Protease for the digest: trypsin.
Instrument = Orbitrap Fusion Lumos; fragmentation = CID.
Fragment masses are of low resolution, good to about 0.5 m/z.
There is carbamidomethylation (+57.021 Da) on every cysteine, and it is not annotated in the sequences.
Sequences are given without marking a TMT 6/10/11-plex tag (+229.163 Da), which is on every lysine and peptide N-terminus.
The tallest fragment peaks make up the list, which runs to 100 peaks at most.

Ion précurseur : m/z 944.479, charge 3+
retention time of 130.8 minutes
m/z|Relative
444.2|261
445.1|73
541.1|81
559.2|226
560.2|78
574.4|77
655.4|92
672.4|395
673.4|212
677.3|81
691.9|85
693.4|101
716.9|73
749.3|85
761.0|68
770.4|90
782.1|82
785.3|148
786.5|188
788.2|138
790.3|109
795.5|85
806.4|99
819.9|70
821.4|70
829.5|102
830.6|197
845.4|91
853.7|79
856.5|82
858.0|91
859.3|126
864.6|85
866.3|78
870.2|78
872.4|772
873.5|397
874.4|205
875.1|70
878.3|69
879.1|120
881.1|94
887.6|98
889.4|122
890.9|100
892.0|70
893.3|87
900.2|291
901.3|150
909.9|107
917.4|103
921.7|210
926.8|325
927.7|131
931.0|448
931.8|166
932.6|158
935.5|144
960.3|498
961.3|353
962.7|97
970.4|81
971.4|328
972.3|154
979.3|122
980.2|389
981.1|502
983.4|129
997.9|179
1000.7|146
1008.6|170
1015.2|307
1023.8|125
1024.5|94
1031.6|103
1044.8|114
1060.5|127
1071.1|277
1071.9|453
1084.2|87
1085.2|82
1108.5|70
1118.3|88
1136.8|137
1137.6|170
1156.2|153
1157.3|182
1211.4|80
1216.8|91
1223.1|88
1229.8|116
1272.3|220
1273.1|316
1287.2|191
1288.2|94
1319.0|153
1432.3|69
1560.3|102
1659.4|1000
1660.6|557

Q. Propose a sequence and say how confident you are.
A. EEGSEQAPVMSEDELVSIIDGVLR
Confidence in the match: 0.99
Next best: none

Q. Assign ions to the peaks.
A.
| m/z | ion |
|---|---|
| 444.2 | y4 |
| 445.1 | y4 M+1 |
| 541.1 | y5-H2O |
| 559.2 | y5 |
| 560.2 | y5 M+1 |
| 672.4 | y6 |
| 673.4 | y6 M+1 |
| 785.3 | y7 |
| 872.4 | y8 |
| 873.5 | y8 M+1 |
| 889.4 | b6 |
| 931.0 | b15++ |
| 960.3 | b7 |
| 961.3 | b7 M+1 |
| 971.4 | y9 |
| 972.3 | y9 M+1 |
| 980.2 | b16++ |
| 1023.8 | b17++ |
| 1136.8 | b19++ |
| 1223.1 | b21++ |
| 1273.1 | b22++ |

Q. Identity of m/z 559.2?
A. Identity of m/z 559.2: y5 - the last 5 residues (DGVLR), charge 1+.

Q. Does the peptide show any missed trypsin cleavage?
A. No missed sites.

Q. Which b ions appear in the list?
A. b6, b7, b15, b16, b17, b19, b21 and b22.